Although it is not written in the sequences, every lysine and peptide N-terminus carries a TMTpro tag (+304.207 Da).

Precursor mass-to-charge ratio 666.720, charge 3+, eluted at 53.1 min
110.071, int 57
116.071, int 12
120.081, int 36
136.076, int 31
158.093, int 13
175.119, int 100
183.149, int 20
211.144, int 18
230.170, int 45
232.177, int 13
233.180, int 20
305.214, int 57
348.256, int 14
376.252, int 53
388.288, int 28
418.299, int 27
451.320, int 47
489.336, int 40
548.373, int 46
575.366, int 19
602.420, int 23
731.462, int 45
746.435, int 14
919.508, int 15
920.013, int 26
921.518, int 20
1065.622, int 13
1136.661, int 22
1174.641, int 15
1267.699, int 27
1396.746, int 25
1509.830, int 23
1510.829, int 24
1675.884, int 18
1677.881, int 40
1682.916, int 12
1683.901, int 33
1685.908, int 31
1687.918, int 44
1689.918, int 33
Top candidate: ALLEMAEEKTVR
Est. probability: 99%
Modified residues: only the fixed ones
Elemental formula: C75[13C]14H154N18[15N]4O26S
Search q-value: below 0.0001
From protein: Alpha-taxilin (TXLNA, P40222)
Taxon: Homo sapiens
Observed mass: 1997.138 Da
Order not fixed by the main ion series: E7-V11
Annotation: 158.093 (y1-NH3), 175.119 (y1), 305.214 (intact tag), 348.256 (a1), 376.252 (b1), 489.336 (b2), 602.420 (b3), 731.462 (b4), 1065.622 (y6), 1136.661 (y7), 1267.699 (y8), 1396.746 (y9), 1509.830 (y10), 1510.829 (y10 M+1)

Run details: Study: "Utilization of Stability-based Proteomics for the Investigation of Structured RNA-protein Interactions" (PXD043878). The sample analysed here came from Homo sapiens. The proteins were cleaved with trypsin. Which instrument and fragmentation? Orbitrap Exploris 480 and HCD.